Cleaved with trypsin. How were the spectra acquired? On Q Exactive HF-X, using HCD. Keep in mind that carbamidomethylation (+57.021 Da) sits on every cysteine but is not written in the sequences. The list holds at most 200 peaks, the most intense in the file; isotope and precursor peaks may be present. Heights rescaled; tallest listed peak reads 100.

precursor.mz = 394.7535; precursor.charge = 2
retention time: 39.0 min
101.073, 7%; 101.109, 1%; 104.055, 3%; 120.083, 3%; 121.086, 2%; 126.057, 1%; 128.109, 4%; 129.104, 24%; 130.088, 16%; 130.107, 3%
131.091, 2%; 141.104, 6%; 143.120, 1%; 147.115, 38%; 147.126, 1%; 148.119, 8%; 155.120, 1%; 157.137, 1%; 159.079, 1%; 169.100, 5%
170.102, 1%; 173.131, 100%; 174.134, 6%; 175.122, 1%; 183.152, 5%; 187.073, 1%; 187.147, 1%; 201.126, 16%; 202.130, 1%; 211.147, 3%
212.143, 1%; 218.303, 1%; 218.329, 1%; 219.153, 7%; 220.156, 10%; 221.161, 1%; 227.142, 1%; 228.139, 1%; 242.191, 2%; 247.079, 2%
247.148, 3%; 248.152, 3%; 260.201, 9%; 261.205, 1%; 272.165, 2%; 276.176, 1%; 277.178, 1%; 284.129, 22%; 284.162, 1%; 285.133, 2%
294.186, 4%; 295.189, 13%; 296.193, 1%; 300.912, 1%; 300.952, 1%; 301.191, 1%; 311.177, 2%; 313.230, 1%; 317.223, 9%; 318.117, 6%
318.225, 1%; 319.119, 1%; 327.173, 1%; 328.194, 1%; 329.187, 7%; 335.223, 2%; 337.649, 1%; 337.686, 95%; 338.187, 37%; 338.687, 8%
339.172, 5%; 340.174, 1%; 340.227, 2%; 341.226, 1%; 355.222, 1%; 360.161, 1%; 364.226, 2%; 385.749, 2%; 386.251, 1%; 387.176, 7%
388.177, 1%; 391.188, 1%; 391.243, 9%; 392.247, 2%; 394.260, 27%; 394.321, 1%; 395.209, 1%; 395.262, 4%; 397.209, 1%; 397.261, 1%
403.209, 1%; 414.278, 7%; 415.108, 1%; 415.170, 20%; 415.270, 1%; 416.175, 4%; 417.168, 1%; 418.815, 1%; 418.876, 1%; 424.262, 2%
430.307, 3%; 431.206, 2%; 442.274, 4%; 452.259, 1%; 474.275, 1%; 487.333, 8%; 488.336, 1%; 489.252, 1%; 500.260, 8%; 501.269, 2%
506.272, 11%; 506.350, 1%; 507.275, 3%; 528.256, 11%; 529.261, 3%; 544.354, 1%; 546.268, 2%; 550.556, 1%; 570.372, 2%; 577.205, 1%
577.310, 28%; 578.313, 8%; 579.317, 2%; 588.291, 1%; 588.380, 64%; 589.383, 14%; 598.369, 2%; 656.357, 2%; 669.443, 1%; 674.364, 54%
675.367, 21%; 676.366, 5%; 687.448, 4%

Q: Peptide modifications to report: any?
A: No modification to report.

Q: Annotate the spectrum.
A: y1 (147.115), y2 (260.201), y3 (317.223), y4 (430.307), y5 (487.333), y6 (588.380), y7 (687.448), b2 (201.126), y1-H2O (129.104), y1-NH3 (130.088), y2-H2O (242.191), y6-H2O (570.372), y7-H2O (669.443), y7-H2O^2 (335.223), b3-H2O (284.162), a2 (173.131), parent-H2O^2 (385.749), internal-GLG (228.139), internal-TGL (272.165), internal-TGLG (329.187), internal-GLGL (341.226), immonium K (101.109), y1-H2O iso1 (130.107), y1-NH3 iso1 (131.091), y1 iso1 (148.119), a2 iso1 (174.134), b2 iso1 (202.130), y2 iso1 (261.205), y3 iso1 (318.225), parent-H2O^2 iso1 (386.251), y5 iso1 (488.336), y6 iso1 (589.383)

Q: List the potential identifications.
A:
1. TVTGLGLK | 0.99
Apparently also in the isolation window: IPADMLK [z=2] - b2 (211.147), y3 (391.243), y4 (506.272), b5 (528.256), y5 (577.310), y6 (674.364)